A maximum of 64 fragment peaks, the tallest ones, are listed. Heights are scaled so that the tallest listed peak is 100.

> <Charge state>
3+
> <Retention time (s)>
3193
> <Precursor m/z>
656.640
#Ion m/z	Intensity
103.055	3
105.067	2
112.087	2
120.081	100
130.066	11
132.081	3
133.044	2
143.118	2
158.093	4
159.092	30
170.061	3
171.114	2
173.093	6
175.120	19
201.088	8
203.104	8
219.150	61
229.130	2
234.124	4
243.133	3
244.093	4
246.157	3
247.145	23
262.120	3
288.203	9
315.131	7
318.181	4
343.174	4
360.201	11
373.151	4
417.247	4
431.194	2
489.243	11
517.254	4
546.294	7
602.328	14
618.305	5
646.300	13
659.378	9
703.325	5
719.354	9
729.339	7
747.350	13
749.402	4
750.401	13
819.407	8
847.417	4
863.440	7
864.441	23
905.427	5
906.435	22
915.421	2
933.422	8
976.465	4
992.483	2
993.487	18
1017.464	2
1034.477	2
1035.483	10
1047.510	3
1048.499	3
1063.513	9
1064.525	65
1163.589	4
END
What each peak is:
112.09 → Imm-R-NH3
133.04 → Imm-C(cam)
158.09 → y1-NH3
159.09 → Imm-W
175.12 → y1
288.20 → y2
417.25 → y3
517.25 → b5
546.29 → y4
618.31 → a6
646.30 → b6
659.38 → y5
719.35 → a7
729.34 → b7-H2O
747.35 → b7
819.41 → y6
905.43 → a8
906.44 → y7
915.42 → b8-H2O
933.42 → b8
1017.46 → y8-H2O
1035.48 → y8
Rank 1: RMTAGETWESC[+57.0215]LEEIR
Match probability: 99%
PTMs: carbamidomethylation on C11
Elemental formula: C81H130N24O29S2
Share of listed intensity explained: 29%
Backbone bonds with an ion: 11 of 15
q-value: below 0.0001
Precursor neutral mass: 1966.898 Da
Residues the ladder does not order: R1-G5
Probable co-eluting peptide: FVAENFLENAR (2+, m/z 655.33): y2 246.16, b2 247.15, b3 318.18, y3 360.20, y4 489.24, y5 602.33, y6 749.40, y7 863.44, y8 992.48

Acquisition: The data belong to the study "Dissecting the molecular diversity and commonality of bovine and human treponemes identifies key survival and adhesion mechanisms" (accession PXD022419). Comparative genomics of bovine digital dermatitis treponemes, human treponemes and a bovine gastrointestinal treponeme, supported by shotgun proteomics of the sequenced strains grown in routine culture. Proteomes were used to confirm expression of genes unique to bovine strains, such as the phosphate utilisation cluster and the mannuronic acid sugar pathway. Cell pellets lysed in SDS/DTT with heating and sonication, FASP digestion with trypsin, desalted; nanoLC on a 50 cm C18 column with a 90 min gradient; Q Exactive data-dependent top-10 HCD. Protease: trypsin. For these measurements the instrument was Q Exactive.